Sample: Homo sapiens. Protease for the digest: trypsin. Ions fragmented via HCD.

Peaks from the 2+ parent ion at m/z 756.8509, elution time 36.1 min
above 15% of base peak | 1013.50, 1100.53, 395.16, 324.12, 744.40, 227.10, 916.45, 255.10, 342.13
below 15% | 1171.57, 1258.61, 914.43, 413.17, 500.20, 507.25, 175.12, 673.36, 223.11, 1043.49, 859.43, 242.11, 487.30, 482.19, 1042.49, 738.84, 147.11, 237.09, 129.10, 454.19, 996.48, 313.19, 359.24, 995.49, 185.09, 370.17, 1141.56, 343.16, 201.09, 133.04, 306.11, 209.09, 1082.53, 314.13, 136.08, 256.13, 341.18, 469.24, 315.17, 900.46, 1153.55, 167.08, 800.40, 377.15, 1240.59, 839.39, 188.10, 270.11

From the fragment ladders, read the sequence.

The precursor appears at m/z 756.8509 with charge 2+; its neutral mass is 1511.687 Da.

y series read C-terminus first; origin at water plus a proton (19.018):
y1 175.12: +156.10 = R
y3 359.24: +184.12 = a mass that would fit A + L/I
y4 487.30: +128.06 = Q
y(n) 673.36: +186.06 = a mass that would fit W, or A + D, or E + G
y(n) 744.40: +71.04 = A
y(n) 859.43: +115.03 = D
y(n) 916.45: +57.02 = G
y(n) 1013.50: +97.05 = P
y(n) 1100.53: +87.03 = S
y(n) 1171.57: +71.04 = A
y(n) 1258.61: +87.04 = S
Going from the last y ion to the whole peptide (MH+): 254.08 = a stretch that the mass alone does not identify

From the N-terminus, the b series, with one proton (1.007) as its origin:
b(n) 255.10: +254.09 = a stretch that the mass alone does not identify
b(n) 342.13: +87.03 = S
b(n) 413.17: +71.04 = A
b(n) 500.20: +87.03 = S

Result: [254.09]SASPGDA[186.06]Q[184.12]R, incomplete where a mass is shown.

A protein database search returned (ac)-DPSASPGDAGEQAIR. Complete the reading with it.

(ac)-DP weighs 254.090, for the gap of 254.09.
GE weighs 186.064, for the gap of 186.06.
AI weighs 184.121, for the gap of 184.12.
Peptide mass: 1511.685 Da (calculated).

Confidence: very strong, 99%
What each peak is: 167.08 int PS-H2O | 175.12 y1 | 185.09 int PS | 227.10 a2 | 237.09 b2-H2O | 242.11 int SPG | 255.10 b2 | 256.13 int PSA | 270.11 int PGD | 313.19 int QAI | 314.13 a3 | 324.12 b3-H2O | 342.13 b3 | 343.16 int PSAS | 359.24 y3 | 395.16 b4-H2O | 413.17 b4 | 482.19 b5-H2O | 487.30 y4 | 500.20 b5 | 507.25 y10^2+ | 673.36 y6 | 744.40 y7 | 859.43 y8 | 916.45 y9 | 995.49 y10-H2O | 996.48 y10-NH3 | 1013.50 y10 | 1082.53 y11-H2O | 1100.53 y11 | 1153.55 y12-H2O | 1171.57 y12 | 1240.59 y13-H2O | 1258.61 y13